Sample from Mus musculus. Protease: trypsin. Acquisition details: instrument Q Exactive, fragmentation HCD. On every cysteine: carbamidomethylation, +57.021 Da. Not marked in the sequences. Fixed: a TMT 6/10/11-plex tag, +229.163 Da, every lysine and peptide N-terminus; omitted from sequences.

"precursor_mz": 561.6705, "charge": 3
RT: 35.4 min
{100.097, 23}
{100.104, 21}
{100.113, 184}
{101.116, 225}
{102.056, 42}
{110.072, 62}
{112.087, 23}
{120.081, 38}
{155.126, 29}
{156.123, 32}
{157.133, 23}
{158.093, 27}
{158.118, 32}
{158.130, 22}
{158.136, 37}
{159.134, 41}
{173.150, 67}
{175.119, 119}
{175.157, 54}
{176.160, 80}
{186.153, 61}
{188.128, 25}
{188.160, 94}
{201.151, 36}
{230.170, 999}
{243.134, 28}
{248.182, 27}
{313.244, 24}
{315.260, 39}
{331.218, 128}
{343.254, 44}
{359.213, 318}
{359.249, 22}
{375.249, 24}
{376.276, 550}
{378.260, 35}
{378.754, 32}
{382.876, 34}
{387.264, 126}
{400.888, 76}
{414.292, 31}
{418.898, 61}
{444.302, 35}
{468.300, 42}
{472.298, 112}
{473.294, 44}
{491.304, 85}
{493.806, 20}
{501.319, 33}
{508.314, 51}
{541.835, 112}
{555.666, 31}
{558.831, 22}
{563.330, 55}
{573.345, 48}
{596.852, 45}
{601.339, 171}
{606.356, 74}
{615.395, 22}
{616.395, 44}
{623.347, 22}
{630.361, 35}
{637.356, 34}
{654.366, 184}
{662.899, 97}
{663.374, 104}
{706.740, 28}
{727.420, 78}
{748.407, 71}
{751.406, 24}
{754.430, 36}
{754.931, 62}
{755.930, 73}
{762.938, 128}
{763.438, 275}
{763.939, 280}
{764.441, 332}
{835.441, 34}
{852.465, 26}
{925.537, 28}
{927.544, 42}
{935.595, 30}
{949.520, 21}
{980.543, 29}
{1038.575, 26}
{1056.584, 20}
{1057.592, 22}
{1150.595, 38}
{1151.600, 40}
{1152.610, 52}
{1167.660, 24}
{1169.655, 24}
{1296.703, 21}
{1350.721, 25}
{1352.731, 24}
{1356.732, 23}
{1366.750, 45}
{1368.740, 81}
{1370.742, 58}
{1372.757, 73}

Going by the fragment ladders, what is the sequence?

The neutral mass calculated from the precursor m/z 561.6705 and charge 3+ is 1681.990 Da.

y ladder from the C-terminus, baseline water + proton = 19.018:
y1 376.276: +357.258 = K(+229.16)
y2 491.304: +115.028 = D
y4 935.595: +444.291 = perhaps K(+229.16) + S (order unknown)
What is left from the last y ion to MH+: 747.40 = an unresolved gap

b ladder from the N-terminus, baseline proton = 1.007:
b1 359.213: +358.206 = E with the terminal +229.16
b2 472.298: +113.085 = L/I
b3 601.339: +129.041 = E
b4 748.407: +147.068 = F
b5 835.441: +87.034 = S
The gap from the last b ion to the whole peptide (MH+, less water) is 829.55, which corresponds to an unresolved gap

Across the two ladders, b 835.441 to the complement of y 491.304: 357.26 = K(+229.16)

Spectrum assigned to ELEFSKDK (calc. 1681.986 Da). The mass differences alone cannot distinguish L from I.

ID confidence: secure
Annotated peaks: 376.276 -> y1, 491.304 -> y2, 935.595 -> y4, 468.300 -> y4++, 541.835 -> y5++, 606.356 -> y6++, 662.899 -> y7++, 359.213 -> b1, 472.298 -> b2, 601.339 -> b3, 748.407 -> b4, 835.441 -> b5, 596.852 -> b6++, 654.366 -> b7++, 359.249 -> y1-NH3, 473.294 -> y2-H2O, 331.218 -> a1, 444.302 -> a2, 573.345 -> a3, 555.666 -> precursor-H2O+++, 102.056 -> imm E, 120.081 -> imm F, 230.170 -> tag ion